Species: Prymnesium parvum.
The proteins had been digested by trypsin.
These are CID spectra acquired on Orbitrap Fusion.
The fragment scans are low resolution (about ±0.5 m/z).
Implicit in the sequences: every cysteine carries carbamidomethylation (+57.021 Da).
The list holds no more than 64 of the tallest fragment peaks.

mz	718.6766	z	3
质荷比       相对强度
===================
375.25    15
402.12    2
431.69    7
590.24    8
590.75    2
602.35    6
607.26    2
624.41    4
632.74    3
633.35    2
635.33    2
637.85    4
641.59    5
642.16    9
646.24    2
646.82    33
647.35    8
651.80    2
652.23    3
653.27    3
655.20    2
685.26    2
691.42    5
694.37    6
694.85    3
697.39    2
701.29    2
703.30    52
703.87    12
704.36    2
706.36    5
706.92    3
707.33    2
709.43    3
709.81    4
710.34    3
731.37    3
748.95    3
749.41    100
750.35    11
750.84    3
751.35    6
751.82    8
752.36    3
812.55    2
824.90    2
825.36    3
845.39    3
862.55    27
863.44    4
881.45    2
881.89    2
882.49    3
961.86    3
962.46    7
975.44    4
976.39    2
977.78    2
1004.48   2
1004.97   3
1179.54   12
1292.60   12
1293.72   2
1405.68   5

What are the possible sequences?
SLESGKFDEDAILPDGSVM(+15.99)K
Certainty: 99%

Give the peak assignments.
y7 or b7 = 749.41, y13²⁺ or b13²⁺ = 703.30, b12²⁺ = 646.82, y8 = 862.55, b12 = 1292.60, b11 = 1179.54, b14²⁺ = 751.82, b11²⁺ = 590.24, y8²⁺ = 431.69, b6 = 602.35, y8+i = 863.44, y8-NH3 = 845.39, b19²⁺ = 1004.48, b12+i = 1293.72, b17²⁺ = 881.45, y6-NH3 = 635.33

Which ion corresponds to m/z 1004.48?
m/z 1004.48: b19²⁺, the first 19 residues (SLESGKFDEDAILPDGSVM), charge 2+.